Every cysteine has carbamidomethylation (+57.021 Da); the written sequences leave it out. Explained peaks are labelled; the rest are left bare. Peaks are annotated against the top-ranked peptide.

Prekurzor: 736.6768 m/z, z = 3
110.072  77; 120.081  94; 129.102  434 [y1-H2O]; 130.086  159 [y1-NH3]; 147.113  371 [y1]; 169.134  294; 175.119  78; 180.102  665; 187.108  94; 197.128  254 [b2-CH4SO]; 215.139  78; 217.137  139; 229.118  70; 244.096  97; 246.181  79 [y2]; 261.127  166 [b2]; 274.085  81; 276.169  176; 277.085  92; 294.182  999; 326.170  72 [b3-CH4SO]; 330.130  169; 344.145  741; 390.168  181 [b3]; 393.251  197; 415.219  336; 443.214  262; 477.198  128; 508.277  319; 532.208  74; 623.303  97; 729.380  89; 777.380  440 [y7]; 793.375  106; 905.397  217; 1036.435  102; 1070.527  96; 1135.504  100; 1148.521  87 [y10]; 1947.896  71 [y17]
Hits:
- LM(ox)ELENADKNEQPSSEMVK (prob. 90%)
Mods: oxidation on M2
Formula: C90H150N24O36S2
Share of listed intensity explained: 28%
Backbone bonds with an ion: 6 of 18
Stretches of unproven order: L1-M2, L4-K9, N10-Q12, P13-M17

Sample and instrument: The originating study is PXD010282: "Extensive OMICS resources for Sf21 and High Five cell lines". Species listed for the study: Spodoptera frugiperda and Trichoplusia ni. Conditions of this sample: strain: Sf21; material: cells; extract: tryptic peptides, high pH reversed-phase prefractionated; method: MaxQuant Andromeda peak list, HCD FTMS. Enzyme used for proteolysis: trypsin. Fragments with a clear isotope pattern were recalculated as singly charged ions.